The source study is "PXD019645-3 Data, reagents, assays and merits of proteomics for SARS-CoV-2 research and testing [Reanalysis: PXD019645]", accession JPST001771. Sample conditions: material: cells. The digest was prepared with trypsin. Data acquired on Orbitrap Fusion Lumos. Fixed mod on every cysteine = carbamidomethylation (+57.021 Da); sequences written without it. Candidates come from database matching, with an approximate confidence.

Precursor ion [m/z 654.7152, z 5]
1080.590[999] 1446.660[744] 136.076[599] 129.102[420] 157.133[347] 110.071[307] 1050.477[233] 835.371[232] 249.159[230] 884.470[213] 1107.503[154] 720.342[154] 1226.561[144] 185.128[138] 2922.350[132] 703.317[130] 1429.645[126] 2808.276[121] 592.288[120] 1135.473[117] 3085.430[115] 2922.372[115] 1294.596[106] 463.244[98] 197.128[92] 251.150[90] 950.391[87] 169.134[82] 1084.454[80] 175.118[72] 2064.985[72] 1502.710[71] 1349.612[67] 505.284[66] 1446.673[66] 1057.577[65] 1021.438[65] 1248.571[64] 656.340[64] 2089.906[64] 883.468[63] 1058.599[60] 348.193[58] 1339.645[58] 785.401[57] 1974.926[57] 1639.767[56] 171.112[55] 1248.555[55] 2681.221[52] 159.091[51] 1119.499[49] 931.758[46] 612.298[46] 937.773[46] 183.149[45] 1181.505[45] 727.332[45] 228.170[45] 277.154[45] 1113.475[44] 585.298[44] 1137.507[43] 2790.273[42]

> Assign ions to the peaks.
y1 +R	175.118
y3 +CK	463.244
y4 +E	592.288
y5 +Q	720.342
y6 +D	835.371
y7 +D	950.391
y8 +A	1021.438
y9 +N	1135.473
y10 +L	1248.571
y11 +T	1349.612
y12 +P	1446.660
y22	2681.221
y24 +LQ	2922.372
y25 +Y	3085.430
b2 +AL	185.128
b3 +Y	348.193
b23++	1339.645
y5-NH3	703.317
y12-NH3	1429.645
b24-NH3	2790.273
a2	157.133
int(LY-CO)	249.159
int(LH)	251.150
int(LY)	277.154
int(PTLNAD)	612.298
immonium H	110.071
immonium Y	136.076

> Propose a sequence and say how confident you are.
ALYLQQRPEDETELHPTLNADDQECKR
Match probability: 99%

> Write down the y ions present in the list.
y1, y3, y4, y5, y6, y7, y8, y9, y10, y11, y12, y22, y24 and y25.

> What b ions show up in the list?
b2, b3 and b23.

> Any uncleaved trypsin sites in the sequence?
The enzyme failed to cut after K26, giving a count of 1.